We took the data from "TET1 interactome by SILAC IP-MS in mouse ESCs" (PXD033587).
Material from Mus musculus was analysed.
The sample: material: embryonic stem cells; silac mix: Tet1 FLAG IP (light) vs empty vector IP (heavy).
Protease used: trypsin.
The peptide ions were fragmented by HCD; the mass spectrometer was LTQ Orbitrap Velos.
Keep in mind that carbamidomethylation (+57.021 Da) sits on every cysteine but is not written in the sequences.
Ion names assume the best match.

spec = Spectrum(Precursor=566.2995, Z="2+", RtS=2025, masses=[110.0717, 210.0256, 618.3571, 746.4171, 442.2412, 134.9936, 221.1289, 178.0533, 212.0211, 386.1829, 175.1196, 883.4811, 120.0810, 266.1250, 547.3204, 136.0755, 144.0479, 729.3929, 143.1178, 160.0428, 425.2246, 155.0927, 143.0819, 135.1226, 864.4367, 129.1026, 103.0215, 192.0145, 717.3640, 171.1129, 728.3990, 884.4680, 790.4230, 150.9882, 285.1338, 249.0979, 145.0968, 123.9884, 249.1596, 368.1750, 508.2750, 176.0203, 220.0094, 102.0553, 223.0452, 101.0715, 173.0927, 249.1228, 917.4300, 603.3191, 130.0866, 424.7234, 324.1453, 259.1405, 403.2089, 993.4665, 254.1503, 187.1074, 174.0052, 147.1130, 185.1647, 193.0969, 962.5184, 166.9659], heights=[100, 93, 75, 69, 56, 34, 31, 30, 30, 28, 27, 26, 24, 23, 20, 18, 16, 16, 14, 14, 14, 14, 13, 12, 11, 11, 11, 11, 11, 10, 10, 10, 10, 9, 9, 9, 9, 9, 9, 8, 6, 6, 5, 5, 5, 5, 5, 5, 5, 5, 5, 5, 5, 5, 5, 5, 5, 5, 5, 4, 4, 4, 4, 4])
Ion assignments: 101.0715 (immonium Q), 110.0717 (immonium H), 120.0810 (immonium F), 175.1196 (y1), 221.1289 (a2), 249.1228 (b2), 259.1405 (y2-NH3), 266.1250 (int(HQ)), 285.1338 (int(FH)), 368.1750 (b3-H2O), 386.1829 (b3), 442.2412 (y8++), 547.3204 (y5), 618.3571 (y6), 728.3990 (y7-H2O), 729.3929 (y7-NH3), 746.4171 (y7), 883.4811 (y8)
Best match: TFHQASALTR (prob. 99%)
Modifications: none
Error: +1.1 ppm
Bond coverage: 5 of 9
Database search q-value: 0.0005
Species: Mus musculus
Precursor neutral mass: 1130.584 Da